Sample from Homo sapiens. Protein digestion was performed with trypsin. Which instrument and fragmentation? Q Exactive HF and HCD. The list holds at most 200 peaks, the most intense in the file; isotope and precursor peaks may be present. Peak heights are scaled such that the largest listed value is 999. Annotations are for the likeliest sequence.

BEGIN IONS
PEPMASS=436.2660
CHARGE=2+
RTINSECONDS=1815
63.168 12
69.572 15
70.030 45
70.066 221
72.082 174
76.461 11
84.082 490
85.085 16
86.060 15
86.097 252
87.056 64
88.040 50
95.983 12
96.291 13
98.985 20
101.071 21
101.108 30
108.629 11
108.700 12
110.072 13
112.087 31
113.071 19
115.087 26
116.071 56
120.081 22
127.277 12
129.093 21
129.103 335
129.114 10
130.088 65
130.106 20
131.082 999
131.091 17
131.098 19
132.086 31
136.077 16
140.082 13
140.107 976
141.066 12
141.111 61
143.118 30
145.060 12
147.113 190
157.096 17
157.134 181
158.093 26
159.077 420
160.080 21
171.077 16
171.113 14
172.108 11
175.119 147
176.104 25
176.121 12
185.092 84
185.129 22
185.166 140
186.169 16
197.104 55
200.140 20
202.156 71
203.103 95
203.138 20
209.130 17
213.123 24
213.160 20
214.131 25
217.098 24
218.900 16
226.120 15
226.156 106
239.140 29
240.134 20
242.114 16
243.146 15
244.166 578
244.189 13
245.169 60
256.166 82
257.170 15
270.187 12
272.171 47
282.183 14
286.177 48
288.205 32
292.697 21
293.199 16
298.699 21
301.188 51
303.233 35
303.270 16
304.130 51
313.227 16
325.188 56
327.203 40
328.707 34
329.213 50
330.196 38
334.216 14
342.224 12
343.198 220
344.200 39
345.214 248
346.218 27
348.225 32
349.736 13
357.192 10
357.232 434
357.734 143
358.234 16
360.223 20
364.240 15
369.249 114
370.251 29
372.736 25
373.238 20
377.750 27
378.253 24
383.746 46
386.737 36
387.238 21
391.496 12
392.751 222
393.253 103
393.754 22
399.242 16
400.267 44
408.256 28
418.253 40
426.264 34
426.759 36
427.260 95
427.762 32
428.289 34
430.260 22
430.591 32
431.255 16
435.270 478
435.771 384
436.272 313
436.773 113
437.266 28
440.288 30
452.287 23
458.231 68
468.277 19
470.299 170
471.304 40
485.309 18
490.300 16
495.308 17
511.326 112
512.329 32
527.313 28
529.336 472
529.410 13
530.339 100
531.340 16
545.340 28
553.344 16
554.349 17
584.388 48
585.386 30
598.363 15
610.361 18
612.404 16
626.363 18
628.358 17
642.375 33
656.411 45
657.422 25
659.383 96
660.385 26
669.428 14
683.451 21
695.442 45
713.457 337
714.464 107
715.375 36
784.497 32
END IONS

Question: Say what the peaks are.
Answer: 147.113 = y(1) +K, 244.166 = y(2) +P, 345.214 = y(3) +T, 529.336 = y(4) +K[Propionyl], 713.457 = y(5) +K[Propionyl], 357.232 = y(5)^2+, 784.497 = y(6) +A, 392.751 = y(6)^2+, 159.077 = b(2) +SA, 343.198 = b(3) +K[Propionyl], 129.103 = y(1)-H2O, 130.088 = y(1)-NH3, 226.156 = y(2)-H2O, 327.203 = y(3)-H2O, 511.326 = y(4)-H2O, 256.166 = y(4)-H2O^2+, 695.442 = y(5)-H2O, 348.225 = y(5)-H2O^2+, 383.746 = y(6)-H2O^2+, 141.066 = b(2)-H2O, 325.188 = b(3)-H2O, 610.361 = b(5)-H2O, 131.082 = a(2), 427.260 = precursor-H2O^2+, 286.177 = internal K[Propionyl]T, 369.249 = internal K[Propionyl]K[Propionyl], 440.288 = internal AK[Propionyl]K[Propionyl], 452.287 = internal K[Propionyl]K[Propionyl]T-H2O, 470.299 = internal K[Propionyl]K[Propionyl]T, 70.066 = Imm-P, 84.082 = Imm-K-NH3, 101.108 = Imm-K, 85.085 = Imm-K-NH3 isotope, 130.106 = y(1)-H2O isotope, 131.091 = y(1)-NH3 isotope, 132.086 = a(2) isotope, 160.080 = b(2) isotope, 245.169 = y(2) isotope, 344.200 = b(3) isotope, 346.218 = y(3) isotope, 357.734 = y(5)^2+ isotope, 358.234 = y(5)^2+ 2nd isotope, 370.251 = internal K[Propionyl]K[Propionyl] isotope, 393.253 = y(6)^2+ isotope, 393.754 = y(6)^2+ 2nd isotope, 427.762 = precursor-H2O^2+ isotope, 471.304 = internal K[Propionyl]K[Propionyl]T isotope, 512.329 = y(4)-H2O isotope, 530.339 = y(4) isotope, 531.340 = y(4) 2nd isotope, 714.464 = y(5) isotope

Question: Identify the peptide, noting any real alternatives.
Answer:
1. SAK[Propionyl]K[Propionyl]TPK, probability 90%

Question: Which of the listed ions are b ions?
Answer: b2 and b3.